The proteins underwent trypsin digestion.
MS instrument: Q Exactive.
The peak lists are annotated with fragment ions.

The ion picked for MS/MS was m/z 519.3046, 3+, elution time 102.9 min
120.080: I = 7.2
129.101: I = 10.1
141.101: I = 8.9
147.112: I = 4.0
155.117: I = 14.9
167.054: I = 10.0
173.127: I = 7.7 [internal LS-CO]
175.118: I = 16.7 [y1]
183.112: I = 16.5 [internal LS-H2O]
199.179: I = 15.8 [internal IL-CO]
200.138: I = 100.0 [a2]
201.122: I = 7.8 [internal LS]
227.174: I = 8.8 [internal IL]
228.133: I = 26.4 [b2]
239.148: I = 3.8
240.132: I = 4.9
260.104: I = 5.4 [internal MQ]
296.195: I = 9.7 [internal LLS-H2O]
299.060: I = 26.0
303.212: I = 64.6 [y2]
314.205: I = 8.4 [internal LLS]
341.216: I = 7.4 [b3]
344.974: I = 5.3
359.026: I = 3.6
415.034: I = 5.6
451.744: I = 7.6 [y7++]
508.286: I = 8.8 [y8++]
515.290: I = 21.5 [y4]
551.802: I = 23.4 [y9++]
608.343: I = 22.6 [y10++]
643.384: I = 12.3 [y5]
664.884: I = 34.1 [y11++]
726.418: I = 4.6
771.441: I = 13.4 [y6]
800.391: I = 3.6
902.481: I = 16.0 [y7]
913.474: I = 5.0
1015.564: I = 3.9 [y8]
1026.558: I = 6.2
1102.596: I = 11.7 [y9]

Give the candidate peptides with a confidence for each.
NILLSLMQKPDKR
Chance of being right: 99%
Other possibilities: none close